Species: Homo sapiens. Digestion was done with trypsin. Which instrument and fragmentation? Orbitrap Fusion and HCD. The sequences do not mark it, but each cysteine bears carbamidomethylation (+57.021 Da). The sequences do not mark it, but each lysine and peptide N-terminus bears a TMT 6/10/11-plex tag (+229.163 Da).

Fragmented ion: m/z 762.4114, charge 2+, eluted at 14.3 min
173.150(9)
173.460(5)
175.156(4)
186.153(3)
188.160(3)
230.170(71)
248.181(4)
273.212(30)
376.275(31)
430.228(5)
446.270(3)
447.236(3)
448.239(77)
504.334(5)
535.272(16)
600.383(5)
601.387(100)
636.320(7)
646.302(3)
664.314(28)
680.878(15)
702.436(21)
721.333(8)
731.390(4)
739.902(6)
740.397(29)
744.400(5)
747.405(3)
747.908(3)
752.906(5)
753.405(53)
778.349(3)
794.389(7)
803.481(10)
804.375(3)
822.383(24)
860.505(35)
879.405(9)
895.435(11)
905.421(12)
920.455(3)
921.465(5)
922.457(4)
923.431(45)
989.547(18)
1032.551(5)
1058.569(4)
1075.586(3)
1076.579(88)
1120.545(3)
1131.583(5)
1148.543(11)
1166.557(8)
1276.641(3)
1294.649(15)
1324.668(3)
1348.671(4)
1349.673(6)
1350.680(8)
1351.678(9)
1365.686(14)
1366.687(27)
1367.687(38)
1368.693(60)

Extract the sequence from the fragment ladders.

The precursor, m/z 762.4114 with charge state 2+, has neutral mass 1522.808 Da.

From the C-terminus, the y series, with water plus one proton (19.018) as its origin:
y1 376.275: +357.257 = K(+229.16)
y2 504.334: +128.059 = Q
y3 601.387: +97.053 = P
y4 702.436: +101.049 = T
y5 803.481: +101.045 = T
y6 860.505: +57.024 = G
y7 989.547: +129.042 = E
y8 1076.579: +87.032 = S
Last y ion to MH+: 447.24 = tentatively A + M(+15.99), or M + S, after taking off the terminal +229.16, order unknown

b series, read from the N-terminus, starting from a proton (1.007):
b? 448.239: +447.232 = tentatively A + M(+15.99), or M + S, after taking off the terminal +229.16, order unknown
b? 535.272: +87.033 = S
b? 664.314: +129.042 = E
b? 721.333: +57.019 = G
b? 822.383: +101.050 = T
b? 923.431: +101.048 = T
b? 1148.543: +225.112 = tentatively P + Q, order unknown
MH+ less water exceeds the last b ion by 357.26, corresponding to K(+229.16)

Sequence with mass gaps: [gap 447.232]SEGTTPQK.

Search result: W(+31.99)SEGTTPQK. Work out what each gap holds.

The gap of 447.232 is (+229.16)-W(+31.99), calculated 447.232.
Calculated mass 1522.803 Da; observed 1522.808 Da.

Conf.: 0.90
Annotation:
  376.275 y1 +K
  504.334 y2 +Q
  601.387 y3 +P
  702.436 y4 +T
  803.481 y5 +T
  860.505 y6 +G
  989.547 y7 +E
  1076.579 y8 +S
  448.239 b1 +W(+31.99)
  535.272 b2 +S
  664.314 b3 +E
  721.333 b4 +G
  822.383 b5 +T
  923.431 b6 +T
  1148.543 b8 +PQ
  1058.569 y8-18
  646.302 b3-18
  804.375 b5-18
  905.421 b6-18
  636.320 a3
  794.389 a5
  895.435 a6
  1120.545 a8
  753.405 parent-18(2+)
  230.170 cleaved tag